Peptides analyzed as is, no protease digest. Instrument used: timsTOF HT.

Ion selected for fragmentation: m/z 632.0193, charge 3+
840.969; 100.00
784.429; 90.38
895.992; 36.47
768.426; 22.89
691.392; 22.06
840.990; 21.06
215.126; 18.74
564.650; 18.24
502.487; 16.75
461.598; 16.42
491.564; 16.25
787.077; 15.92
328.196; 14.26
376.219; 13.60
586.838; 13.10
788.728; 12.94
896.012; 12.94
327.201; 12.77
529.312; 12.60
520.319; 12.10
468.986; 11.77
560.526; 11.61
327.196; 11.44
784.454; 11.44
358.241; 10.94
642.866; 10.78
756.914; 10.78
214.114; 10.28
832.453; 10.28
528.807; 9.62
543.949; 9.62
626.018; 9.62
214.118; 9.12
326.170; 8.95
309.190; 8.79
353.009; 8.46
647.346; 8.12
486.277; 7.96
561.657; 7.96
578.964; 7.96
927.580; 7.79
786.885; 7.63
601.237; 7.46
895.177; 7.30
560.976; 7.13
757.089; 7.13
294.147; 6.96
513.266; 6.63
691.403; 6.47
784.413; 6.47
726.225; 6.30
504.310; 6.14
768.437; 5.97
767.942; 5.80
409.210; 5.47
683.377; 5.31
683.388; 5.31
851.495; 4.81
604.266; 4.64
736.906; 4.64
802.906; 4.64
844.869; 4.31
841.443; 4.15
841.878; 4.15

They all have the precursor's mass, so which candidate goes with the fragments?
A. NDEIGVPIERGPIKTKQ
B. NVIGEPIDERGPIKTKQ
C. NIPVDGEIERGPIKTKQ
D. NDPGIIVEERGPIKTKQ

B (NVIGEPIDERGPIKTKQ). The b and y ion matches total 4 for A, 11 for B, 4 for C and 6 for D.

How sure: 99%
Peak assignments: 214.118 b2; 309.190 b3-H2O; 326.170 internal PID; 327.201 b3; 376.219 y3; 504.310 y4; 513.266 b5; 528.807 y9++; 529.312 y9++ isotope; 560.976 y15+++; 626.018 p-H2O+++; 642.866 y11++; 691.392 y12++; 784.429 y14++; 832.453 y15-NH3++; 840.969 y15++; 927.580 y8